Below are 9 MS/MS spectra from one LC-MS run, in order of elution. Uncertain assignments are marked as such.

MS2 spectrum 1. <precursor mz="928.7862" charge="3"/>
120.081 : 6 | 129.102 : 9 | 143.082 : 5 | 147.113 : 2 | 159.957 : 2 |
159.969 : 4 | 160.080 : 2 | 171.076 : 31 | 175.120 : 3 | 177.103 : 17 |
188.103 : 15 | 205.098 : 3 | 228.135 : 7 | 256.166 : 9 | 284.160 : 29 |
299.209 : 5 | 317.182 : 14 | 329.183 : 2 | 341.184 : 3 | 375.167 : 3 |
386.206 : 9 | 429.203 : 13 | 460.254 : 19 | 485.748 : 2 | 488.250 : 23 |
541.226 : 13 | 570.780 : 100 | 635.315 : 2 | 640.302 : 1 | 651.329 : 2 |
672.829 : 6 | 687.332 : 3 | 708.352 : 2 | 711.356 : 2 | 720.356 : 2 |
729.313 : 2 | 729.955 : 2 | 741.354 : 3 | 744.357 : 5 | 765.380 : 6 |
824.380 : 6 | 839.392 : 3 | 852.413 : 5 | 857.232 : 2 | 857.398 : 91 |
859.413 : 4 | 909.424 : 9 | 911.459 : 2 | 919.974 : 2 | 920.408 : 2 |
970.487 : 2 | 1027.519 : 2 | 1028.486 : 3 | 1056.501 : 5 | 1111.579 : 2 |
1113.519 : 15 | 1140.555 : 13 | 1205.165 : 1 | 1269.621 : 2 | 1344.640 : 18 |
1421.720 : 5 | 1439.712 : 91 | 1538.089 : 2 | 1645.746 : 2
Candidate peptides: no confident match

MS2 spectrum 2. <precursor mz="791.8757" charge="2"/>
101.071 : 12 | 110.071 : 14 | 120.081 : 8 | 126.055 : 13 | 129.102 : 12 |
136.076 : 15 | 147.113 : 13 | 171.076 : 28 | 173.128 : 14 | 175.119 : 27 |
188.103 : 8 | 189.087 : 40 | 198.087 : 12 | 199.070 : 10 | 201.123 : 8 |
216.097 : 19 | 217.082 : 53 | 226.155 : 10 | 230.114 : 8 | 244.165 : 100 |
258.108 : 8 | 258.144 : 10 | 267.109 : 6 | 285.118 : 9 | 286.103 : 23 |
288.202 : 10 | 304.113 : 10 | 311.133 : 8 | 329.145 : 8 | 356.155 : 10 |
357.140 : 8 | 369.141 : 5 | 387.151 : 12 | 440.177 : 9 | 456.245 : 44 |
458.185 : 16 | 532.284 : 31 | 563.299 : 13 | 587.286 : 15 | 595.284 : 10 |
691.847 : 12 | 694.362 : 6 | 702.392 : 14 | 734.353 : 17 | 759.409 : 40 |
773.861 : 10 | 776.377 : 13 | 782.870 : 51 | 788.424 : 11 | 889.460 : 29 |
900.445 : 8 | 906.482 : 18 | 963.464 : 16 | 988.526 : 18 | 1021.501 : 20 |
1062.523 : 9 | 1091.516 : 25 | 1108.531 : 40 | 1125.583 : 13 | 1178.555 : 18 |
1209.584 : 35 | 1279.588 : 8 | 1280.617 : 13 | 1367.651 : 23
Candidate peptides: {"QSSATSS(fo)FGGLGGGSVR": "90%"}
Labelled peaks: a1 101.071, immonium F 120.081, internal TS-H2O 171.076, y1 175.119, a2 188.103, internal TS 189.087, b2-H2O 198.087, b2-NH3 199.070, b2 216.097, b3-H2O 285.118, b3-NH3 286.103, internal TSS(fo) 304.113, b4-H2O 356.155, b4-NH3 357.140, b5-NH3 458.185, y6 532.284, y8 702.392, y9 759.409, parent-H2O²⁺ 782.870, y10-NH3 889.460, y10 906.482, y11 1021.501, y12-NH3 1091.516, y12 1108.531, y13 1209.584, y14 1280.617, y15 1367.651

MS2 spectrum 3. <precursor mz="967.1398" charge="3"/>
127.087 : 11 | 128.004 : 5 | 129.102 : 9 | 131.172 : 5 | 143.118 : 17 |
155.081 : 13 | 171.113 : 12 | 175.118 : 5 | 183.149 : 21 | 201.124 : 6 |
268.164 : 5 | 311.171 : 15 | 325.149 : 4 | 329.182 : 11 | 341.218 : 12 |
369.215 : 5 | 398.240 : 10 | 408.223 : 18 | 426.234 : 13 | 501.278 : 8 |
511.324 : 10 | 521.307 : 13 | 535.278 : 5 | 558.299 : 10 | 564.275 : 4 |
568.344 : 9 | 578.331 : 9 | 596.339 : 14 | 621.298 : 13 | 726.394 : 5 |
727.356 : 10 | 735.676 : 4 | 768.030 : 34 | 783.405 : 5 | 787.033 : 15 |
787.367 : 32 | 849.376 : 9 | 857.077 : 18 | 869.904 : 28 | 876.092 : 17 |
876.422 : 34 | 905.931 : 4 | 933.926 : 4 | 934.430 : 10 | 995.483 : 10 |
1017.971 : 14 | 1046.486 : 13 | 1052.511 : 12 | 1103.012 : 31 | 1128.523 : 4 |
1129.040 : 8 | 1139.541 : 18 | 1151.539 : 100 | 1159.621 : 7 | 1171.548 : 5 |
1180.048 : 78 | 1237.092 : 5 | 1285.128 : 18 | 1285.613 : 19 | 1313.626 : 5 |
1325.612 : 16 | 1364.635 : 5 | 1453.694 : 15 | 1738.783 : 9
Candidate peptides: {"KAELMGISTDIFPVDNSDTSSSVDGRR selected as M+2": "55%"}
Labelled peaks: y1 175.118, b3-H2O 311.171, b3 329.182, b7-NH3 726.394, y15-H2O²⁺ 787.367, y24³⁺ 857.077, y16²⁺ 869.904, b19²⁺ 1017.971, b20-H2O²⁺ 1052.511, b22-H2O²⁺ 1139.541, b11 1159.621, y24²⁺ 1285.128, y16 1738.783

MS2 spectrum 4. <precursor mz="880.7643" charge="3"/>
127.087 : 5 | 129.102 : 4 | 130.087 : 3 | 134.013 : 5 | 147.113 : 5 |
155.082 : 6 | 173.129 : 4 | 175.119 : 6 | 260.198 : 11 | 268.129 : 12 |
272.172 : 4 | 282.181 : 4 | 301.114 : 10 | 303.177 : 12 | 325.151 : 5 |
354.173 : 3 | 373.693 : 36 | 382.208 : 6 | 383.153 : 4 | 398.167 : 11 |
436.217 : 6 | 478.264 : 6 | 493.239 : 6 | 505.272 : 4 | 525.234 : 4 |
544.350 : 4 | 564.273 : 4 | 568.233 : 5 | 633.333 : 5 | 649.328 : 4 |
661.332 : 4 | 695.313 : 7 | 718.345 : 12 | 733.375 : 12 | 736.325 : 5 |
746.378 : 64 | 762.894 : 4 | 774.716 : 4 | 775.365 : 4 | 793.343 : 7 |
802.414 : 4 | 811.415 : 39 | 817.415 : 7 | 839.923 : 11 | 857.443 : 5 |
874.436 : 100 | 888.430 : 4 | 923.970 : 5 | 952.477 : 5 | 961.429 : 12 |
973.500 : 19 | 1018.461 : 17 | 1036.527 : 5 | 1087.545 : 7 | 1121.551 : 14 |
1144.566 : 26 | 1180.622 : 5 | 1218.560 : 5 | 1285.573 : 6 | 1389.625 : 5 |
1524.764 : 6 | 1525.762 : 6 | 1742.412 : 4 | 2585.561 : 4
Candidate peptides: none found

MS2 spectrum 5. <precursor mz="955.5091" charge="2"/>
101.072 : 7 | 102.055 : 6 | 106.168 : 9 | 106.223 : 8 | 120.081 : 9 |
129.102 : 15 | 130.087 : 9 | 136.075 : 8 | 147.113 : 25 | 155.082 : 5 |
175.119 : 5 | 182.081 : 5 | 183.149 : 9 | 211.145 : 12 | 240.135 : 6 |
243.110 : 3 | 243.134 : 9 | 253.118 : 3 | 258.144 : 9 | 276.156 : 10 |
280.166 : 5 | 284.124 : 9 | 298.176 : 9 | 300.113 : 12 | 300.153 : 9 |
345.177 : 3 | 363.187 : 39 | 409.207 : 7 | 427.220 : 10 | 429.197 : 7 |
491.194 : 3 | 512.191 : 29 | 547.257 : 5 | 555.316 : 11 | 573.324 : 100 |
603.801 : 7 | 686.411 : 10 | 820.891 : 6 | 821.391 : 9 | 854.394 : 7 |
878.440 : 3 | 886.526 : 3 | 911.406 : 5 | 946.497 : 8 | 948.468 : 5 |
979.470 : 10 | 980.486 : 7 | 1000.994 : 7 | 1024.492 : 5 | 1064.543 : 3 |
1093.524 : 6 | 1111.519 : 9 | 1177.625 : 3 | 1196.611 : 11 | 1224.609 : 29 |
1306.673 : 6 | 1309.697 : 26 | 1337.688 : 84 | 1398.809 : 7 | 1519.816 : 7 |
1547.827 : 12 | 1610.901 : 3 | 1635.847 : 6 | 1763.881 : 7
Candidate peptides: {"C(pyrocam)RPDQLTGLSLLPLSEK": "75%"}
Labelled peaks: immonium Q 101.072, immonium E 102.055, y1-H2O 129.102, y1-NH3 130.087, y1 147.113, internal LP-CO 183.149, internal LP 211.145, y2-H2O 258.144, y2 276.156, internal PLS-H2O 280.166, internal PLS 298.176, b2 300.113, y3-H2O 345.177, y3 363.187, internal PLSE 427.220, b4 512.191, b10-H2O²⁺ 547.257, y5-H2O 555.316, y5 573.324, b11-H2O²⁺ 603.801, y6 686.411, b7 854.394, y8 886.526, b8 911.406, parent-H2O²⁺ 946.497, b9 1024.492, b10 1111.519, a11 1196.611, b11 1224.609, a12 1309.697, b12 1337.688, y13 1398.809, b14 1547.827, y15 1610.901, b16 1763.881

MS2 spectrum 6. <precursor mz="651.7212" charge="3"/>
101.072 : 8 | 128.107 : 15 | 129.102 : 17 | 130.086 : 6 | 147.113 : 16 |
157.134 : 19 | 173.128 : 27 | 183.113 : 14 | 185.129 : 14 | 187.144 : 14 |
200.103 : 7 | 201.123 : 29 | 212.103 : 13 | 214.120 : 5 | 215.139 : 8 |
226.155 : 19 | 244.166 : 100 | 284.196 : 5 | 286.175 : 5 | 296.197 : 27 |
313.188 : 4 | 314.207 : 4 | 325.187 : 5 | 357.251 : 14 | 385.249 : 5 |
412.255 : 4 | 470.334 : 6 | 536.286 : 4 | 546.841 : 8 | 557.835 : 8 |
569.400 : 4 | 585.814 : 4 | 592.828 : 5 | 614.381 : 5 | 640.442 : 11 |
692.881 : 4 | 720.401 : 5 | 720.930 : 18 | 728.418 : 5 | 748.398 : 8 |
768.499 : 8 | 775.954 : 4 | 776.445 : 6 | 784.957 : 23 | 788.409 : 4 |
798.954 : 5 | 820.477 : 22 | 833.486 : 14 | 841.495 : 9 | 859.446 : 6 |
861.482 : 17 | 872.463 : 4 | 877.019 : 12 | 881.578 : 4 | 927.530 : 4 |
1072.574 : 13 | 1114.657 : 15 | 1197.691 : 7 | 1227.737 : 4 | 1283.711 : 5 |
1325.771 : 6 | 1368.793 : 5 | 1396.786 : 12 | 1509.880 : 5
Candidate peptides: {"KALGITLIKGIDEGPEGLK selected as M+1": "55%", "ALSLLLDIDKIKSQNPGK": "15%"}
The fragments do not clearly separate these candidates.
Labelled peaks, taking the likeliest candidate: y1-H2O 129.102, y1-NH3 130.086, y1 147.113, b2-NH3 183.113, b3-NH3 296.197, y16²⁺ 820.477, y17²⁺ 877.019, y13 1368.793

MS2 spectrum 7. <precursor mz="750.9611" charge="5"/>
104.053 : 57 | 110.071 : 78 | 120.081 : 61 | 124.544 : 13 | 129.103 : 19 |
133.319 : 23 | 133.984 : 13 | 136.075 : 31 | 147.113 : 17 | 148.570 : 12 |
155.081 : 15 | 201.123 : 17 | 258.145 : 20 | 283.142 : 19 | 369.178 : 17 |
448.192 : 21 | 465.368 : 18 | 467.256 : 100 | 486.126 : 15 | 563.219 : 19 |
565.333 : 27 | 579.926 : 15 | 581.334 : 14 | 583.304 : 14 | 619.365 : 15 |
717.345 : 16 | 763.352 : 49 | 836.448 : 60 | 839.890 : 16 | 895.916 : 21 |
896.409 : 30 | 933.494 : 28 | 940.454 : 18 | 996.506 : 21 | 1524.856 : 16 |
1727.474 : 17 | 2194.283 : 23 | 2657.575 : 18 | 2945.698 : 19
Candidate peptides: {"YFHDVPFEAHFASELPDFHVVSNMPGVDGFTLK selected as M+1": "85%"}
Labelled peaks: immonium M 104.053, immonium H 110.071, immonium F 120.081, y1-H2O 129.103, immonium Y 136.075, y1 147.113, internal PG 155.081, a2 283.142, internal PGVD 369.178, b3 448.192, y9²⁺ 467.256, b4 563.219, y5 565.333, y16³⁺ 583.304, y8 836.448, b15²⁺ 895.916, y9 933.494

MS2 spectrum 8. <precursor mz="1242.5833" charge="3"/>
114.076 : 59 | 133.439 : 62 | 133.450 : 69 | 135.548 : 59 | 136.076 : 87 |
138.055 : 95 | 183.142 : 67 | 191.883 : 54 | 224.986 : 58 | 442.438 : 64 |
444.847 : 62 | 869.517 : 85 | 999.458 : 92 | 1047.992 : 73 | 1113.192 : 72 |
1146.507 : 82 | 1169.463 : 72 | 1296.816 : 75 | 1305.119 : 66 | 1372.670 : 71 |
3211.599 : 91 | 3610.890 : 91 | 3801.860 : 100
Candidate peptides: unidentified

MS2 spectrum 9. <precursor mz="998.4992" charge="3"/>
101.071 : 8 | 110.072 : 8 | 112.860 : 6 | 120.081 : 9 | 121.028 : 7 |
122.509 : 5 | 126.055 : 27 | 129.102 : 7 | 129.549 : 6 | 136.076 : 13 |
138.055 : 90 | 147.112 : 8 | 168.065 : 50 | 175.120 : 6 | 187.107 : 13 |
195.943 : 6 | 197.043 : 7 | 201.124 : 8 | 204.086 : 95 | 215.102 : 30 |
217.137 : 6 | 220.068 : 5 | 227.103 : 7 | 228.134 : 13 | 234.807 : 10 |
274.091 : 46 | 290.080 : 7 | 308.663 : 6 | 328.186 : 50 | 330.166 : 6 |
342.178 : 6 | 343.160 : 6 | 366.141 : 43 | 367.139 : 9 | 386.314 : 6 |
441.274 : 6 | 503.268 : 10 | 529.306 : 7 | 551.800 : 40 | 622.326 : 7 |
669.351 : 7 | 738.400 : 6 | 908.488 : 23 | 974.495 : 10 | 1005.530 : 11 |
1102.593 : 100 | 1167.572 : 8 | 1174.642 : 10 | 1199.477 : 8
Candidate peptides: {"DVIINNPISLYC(cam)ETN(deam)AAPPPTLTWYK selected as M+2": "65%", "DVIIN(deam)NPISLYC(cam)ETNAAPPPTLTWYK selected as M+2": "10%", "DVIINN(deam)PISLYC(cam)ETNAAPPPTLTWYK selected as M+2": "5%", "DVIINNPISLYC(cam)ETNAAPPPTLTWYK selected as M+3": "5%"}
A deamidated peptide is hard to tell from a heavier isotope of the unmodified one.
Labelled peaks, taking the likeliest candidate: y1-H2O 129.102, immonium Y 136.076, y1 147.112, a2 187.107, b2 215.102, b3 328.186, internal INN 342.178, b4 441.274, y8²⁺ 503.268, y9²⁺ 551.800, b6 669.351, y7 908.488, y8 1005.530, y9 1102.593

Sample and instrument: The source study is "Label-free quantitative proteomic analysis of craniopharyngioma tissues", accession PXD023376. Sample origin: Homo sapiens. Sample details: material: tumor tissue; clinical group: adamantinomatous craniopharyngioma. Digestion protease: trypsin. For these measurements the instrument was Q Exactive Plus and fragmentation was done by HCD.